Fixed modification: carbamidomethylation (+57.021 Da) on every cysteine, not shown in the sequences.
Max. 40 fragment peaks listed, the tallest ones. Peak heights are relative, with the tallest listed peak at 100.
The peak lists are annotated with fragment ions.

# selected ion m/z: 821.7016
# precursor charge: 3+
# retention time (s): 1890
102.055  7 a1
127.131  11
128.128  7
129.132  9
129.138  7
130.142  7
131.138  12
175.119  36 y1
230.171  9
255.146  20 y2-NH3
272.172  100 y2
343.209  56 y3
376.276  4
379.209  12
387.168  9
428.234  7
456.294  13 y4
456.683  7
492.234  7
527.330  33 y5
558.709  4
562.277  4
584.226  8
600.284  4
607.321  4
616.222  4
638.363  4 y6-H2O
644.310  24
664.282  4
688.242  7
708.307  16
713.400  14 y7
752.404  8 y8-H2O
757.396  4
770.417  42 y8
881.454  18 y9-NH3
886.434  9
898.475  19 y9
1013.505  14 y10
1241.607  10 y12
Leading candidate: [+42.0106]-SRMDTDLETMDLDQGGEALAPR (strong, 90%)
PTMs: acetylation on the N-terminus
Chemical formula: C99H163N29O40S2
Calculated monoisotopic mass: 2462.1054 Da
Precursor mass error: -9.1 ppm
Intensity explained: 66%
Cleavages seen: 10 of 21
Order taken from the database: S1-M10, D11-L12, G16-E17

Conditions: Sample organism: Homo sapiens. FASP tryptic digestion, TMT-10plex labelling, pooled and separated by HiRIEF isoelectric focusing (IPG strips), fractions run on nano C18 LC with Q Exactive, HCD MS/MS top 5. Fragmentation was carried out by HCD.